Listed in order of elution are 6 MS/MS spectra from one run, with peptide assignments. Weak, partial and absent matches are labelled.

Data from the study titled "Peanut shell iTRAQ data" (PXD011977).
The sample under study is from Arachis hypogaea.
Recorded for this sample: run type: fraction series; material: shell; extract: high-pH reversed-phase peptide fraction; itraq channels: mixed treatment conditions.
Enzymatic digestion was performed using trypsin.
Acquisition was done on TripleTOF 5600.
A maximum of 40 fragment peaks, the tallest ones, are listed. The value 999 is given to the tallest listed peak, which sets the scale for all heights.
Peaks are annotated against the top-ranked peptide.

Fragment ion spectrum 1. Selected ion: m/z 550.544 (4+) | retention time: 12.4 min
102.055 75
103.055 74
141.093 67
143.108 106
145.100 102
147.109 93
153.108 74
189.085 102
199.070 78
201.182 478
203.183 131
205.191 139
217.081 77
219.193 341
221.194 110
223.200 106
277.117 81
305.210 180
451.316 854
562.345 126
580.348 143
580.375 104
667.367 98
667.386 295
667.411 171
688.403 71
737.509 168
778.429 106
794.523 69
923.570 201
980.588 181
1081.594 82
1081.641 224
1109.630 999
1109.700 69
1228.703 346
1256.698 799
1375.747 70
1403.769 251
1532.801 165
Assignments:
451.316,y1
580.348,y2
667.386,y3
737.509,b1
794.523,b2
923.570,b3
980.588,b4
1109.630,b5
1256.698,b6
1403.769,b7
1532.801,b8
562.345,y2-H2O
778.429,y4-H2O
1081.641,a5
1228.703,a6
189.085,internal-ES-CO
199.070,internal-ES-H2O
217.081,internal-ES
277.117,internal-EF
102.055,imm(E)
305.210,intact tag
Assignment: [iTRAQ8plex]-K[iTRAQ8plex]GEGEFFESEK[iTRAQ8plex]
Chance of being right: 99%
Modified residues: an iTRAQ 8-plex tag on the N-terminus, an iTRAQ 8-plex tag on K1 and an iTRAQ 8-plex tag on K11; Calculated monoisotopic mass: 2198.1987 Da

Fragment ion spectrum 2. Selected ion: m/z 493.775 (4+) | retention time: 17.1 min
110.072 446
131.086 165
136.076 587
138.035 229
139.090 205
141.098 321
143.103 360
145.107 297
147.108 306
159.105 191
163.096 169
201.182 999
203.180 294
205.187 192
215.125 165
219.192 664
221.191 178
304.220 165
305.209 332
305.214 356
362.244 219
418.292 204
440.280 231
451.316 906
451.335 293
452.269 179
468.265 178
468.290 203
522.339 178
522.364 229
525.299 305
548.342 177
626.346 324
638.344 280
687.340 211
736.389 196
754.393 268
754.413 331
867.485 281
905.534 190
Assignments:
451.316,y1
522.364,y2
905.534,y6
525.299,b2
626.346,b3
754.413,b5
867.485,b6
736.389,b5-H2O
440.280,a1
136.076,imm(Y)
305.214,intact tag
Assignment: [iTRAQ8plex]-YGTAGLLSPGTQAK[iTRAQ8plex]
Chance of being right: 99%
Modified residues: an iTRAQ 8-plex tag on the N-terminus and an iTRAQ 8-plex tag on K14; Calculated monoisotopic mass: 1971.1250 Da

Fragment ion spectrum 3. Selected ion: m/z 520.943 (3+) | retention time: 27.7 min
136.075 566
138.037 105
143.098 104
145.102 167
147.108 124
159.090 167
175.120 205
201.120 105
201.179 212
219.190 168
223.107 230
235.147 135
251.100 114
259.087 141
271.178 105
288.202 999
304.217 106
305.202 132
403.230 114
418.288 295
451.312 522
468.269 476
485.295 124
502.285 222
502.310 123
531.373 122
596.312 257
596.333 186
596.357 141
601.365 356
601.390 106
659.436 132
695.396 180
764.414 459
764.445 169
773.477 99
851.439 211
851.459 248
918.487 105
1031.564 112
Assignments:
175.120,y1
288.202,y2
403.230,y3
468.269,b1
596.333,b2
695.396,b3
271.178,y2-NH3
764.414,b4-H2O
136.075,imm(Y)
Assignment: [iTRAQ8plex]-YQVSYNVDLR
Chance of being right: 99%
Modified residues: an iTRAQ 8-plex tag on the N-terminus; Calculated monoisotopic mass: 1559.8251 Da

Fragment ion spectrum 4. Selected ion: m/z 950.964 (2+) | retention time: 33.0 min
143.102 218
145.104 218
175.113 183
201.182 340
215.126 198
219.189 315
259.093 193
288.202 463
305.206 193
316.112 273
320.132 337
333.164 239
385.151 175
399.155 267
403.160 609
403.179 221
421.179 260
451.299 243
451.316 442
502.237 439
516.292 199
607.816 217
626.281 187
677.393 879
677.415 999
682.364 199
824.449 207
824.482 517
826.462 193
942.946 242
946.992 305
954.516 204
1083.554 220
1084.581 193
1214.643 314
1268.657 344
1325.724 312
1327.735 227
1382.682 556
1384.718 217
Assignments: -
Assignment: none found

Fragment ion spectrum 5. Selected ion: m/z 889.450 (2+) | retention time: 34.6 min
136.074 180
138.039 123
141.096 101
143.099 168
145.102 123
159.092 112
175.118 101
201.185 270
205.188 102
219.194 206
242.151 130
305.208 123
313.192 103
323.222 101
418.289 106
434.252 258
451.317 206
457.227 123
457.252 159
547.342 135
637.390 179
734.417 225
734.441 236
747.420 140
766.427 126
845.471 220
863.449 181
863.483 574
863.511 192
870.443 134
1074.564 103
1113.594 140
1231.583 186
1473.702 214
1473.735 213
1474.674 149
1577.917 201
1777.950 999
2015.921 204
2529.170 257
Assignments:
175.118,y1
870.443,y7
1231.583,y10
434.252,b1
547.342,b2
136.074,imm(Y)
Assignment: [iTRAQ8plex]-ELTEMAQAVYYR
Chance of being right: 90%
Modified residues: an iTRAQ 8-plex tag on the N-terminus; Calculated monoisotopic mass: 1776.9023 Da

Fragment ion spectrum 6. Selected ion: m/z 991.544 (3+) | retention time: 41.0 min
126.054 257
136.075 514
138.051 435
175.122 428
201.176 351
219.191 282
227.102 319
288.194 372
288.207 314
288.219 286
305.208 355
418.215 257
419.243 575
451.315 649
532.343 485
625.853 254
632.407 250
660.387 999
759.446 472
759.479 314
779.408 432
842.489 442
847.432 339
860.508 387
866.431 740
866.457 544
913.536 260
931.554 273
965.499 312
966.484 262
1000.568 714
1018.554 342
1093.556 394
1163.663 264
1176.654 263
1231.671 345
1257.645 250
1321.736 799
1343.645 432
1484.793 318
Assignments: -
Assignment: unknown